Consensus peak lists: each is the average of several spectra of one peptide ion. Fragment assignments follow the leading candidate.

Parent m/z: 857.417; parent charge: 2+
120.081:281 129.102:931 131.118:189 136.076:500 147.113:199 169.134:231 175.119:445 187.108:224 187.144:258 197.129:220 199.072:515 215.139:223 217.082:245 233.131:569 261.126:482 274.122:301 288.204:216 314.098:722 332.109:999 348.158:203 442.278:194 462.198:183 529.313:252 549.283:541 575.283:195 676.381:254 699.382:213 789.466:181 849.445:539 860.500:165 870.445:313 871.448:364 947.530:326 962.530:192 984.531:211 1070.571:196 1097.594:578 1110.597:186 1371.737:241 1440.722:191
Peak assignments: F immonium = 120.08 | Y immonium = 136.08 | y1 = 175.12 | b2 = 274.12 | y4 = 442.28 | y5 = 529.31 | y6 = 676.38 | y7 = 789.47 | y8 = 860.50 | y9 = 947.53 | y10 = 1110.60 | y13 = 1440.72
Call: IC[Carbamidomethyl]NTDYSALFSPAVR
Reliability: very high
PTMs: carbamidomethylation on C2
Theoretical neutral mass: 1712.8192 Da
Explained intensity: 24%
Bond coverage: 9 of 14
From protein: Transcriptional activator protein NhaR (nhaR, P0A9G2)
Species: Escherichia coli
Residues the ladder does not order: I1-C2, N3-D5, P12-V14

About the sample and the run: Species of origin: Escherichia coli. Dissociation method: HCD.